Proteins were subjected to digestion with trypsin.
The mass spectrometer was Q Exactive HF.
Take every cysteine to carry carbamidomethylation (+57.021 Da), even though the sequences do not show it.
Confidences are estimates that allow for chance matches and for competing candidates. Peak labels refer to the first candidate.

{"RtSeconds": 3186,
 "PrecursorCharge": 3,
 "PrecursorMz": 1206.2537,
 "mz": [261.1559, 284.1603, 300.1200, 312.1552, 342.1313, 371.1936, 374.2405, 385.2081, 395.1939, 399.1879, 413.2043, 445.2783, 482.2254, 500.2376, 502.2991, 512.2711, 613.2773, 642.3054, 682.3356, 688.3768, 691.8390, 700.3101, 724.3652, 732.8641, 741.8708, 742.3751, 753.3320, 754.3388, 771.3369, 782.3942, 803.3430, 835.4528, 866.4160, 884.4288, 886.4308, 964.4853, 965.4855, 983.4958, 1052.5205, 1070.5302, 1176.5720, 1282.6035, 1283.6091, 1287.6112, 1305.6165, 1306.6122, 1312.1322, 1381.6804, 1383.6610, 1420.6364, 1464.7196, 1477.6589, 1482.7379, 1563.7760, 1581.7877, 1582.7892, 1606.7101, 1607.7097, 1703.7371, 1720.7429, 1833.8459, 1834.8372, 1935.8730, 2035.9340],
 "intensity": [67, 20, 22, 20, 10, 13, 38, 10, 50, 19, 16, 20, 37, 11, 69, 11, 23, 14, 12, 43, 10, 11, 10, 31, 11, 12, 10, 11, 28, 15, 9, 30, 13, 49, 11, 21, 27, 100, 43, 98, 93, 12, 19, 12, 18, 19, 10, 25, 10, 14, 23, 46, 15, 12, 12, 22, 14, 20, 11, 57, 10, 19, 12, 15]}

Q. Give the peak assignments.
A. 261.1559 is y3; 284.1603 is int. VSP; 300.1200 is int. SPD; 312.1552 is int. PDV; 342.1313 is int. DEP; 374.2405 is y4; 399.1879 is int. VSPD; 413.2043 is int. PDVT; 445.2783 is y5; 502.2991 is y6; 512.2711 is int. PDVTV; 613.2773 is b6; 682.3356 is b14-H2O++; 688.3768 is y7; 700.3101 is b7; 732.8641 is b15-H2O++; 741.8708 is b15++; 742.3751 is b15++ isotope; 753.3320 is b8-H2O; 771.3369 is b8; 782.3942 is b16-H2O++; 835.4528 is y8; 866.4160 is b9-H2O; 884.4288 is b9; 964.4853 is y9; 965.4855 is b10-H2O; 983.4958 is b10; 1052.5205 is b11-H2O; 1070.5302 is b11; 1176.5720 is y11; 1282.6035 is b13; 1283.6091 is b13 isotope; 1287.6112 is y12-H2O; 1305.6165 is y12; 1306.6122 is y12 isotope; 1381.6804 is b14; 1420.6364 is y13; 1464.7196 is b15-H2O; 1477.6589 is y14; 1482.7379 is b15; 1563.7760 is b16-H2O; 1581.7877 is b16; 1582.7892 is b16 isotope; 1606.7101 is y15; 1607.7097 is y15 isotope; 1703.7371 is y16-NH3; 1720.7429 is y16; 1833.8459 is y17; 1834.8372 is y17 isotope; 2035.9340 is y19

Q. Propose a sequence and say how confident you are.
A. EFGAHASALVSPDVTVTTINEGDEPDEFWGALGGK - 99%